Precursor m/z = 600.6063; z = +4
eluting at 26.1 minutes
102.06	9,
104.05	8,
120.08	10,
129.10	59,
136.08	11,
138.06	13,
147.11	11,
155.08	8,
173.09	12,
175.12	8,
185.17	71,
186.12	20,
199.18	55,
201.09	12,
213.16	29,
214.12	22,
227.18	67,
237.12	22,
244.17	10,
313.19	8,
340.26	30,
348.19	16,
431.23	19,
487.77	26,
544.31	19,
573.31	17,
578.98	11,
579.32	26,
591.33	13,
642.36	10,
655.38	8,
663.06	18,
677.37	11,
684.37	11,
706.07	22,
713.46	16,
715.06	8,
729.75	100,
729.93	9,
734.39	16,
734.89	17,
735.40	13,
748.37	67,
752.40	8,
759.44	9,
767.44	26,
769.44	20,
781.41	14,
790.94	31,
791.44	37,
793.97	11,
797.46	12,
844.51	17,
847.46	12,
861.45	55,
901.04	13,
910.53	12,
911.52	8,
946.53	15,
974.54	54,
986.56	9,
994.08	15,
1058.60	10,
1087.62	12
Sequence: VLAEGELTKALTVKVDKVSEAAK, very high
Mods: none; Chemical formula: C106H187N27O35; Monoisotopic mass: 2398.3683 Da; Error: +11.6 ppm; Intensity explained: 33%; Taxon: Acididesulfobacillus acetoxydans; Residues whose order the peaks leave open: G5-E6, A10-K14, D16-A22
Peak labels:
ion	m/z
imm. E	102.06
y1-H2O	129.10
y1	147.11
a2	185.17
b2	213.16
y19^3	663.06
y20^3	706.07
y21^3	729.75
y14^2	729.93
y22^3	767.44
y15^2	793.97
y16^2	844.51
y8	847.46
y17^2	901.04
y9	946.53
y19^2	994.08
y20^2	1058.60

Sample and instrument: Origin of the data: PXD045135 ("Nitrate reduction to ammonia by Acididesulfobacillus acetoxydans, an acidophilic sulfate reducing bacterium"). The sample material stems from Acididesulfobacillus acetoxydans. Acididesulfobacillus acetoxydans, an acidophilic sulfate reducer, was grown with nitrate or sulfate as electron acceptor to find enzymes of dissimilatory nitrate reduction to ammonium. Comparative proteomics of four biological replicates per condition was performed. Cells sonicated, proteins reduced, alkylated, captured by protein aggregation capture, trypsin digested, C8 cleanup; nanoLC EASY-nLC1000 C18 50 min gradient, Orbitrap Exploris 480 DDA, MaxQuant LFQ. Sample conditions: strain: DSM 29876; material: cells; medium: anoxic basal medium with glycerol and yeast extract; time: mid-exponential phase; treatment: sulfate as electron acceptor (20 mM sulfate). The digestion used trypsin. Run on Orbitrap Exploris 480, fragmented with HCD.